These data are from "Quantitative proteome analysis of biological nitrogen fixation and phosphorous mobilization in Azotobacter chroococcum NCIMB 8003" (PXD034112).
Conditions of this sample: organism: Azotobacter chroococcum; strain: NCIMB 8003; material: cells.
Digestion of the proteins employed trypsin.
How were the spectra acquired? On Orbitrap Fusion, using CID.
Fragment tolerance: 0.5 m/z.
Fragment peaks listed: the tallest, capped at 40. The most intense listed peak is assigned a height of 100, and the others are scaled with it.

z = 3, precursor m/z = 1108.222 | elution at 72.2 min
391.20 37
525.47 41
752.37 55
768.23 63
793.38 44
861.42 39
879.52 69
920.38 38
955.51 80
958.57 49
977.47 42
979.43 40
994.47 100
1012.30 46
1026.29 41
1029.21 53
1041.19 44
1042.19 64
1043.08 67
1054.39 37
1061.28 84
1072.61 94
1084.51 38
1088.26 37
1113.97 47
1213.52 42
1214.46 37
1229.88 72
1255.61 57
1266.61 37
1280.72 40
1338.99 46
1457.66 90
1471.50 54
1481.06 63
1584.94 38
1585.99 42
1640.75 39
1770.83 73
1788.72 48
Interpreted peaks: 525.47 y4, 752.37 y6 +NI, 1213.52 y10, 1584.94 y14, 920.38 y17^2+ +GVV, 793.38 b7, 1084.51 b9 +YQ, 955.51 b18^2+, 1481.06 b27^2+, 1214.46 y10 isotope, 1585.99 y14 isotope
First choice: KMSFAEVYQGLQTGVVNGAENPYSNIYSQK
Probability: 0.90
Modified residues: none; Elemental formula: C147H224N38O48S; Matched intensity: 24%; Bond coverage: 9 of 29; Order taken from the database: K1-V7, Y8-Q9, G10-T13, G14-V16, N17-G18, A19-E20, N21-S24, N25-I26, S28-K30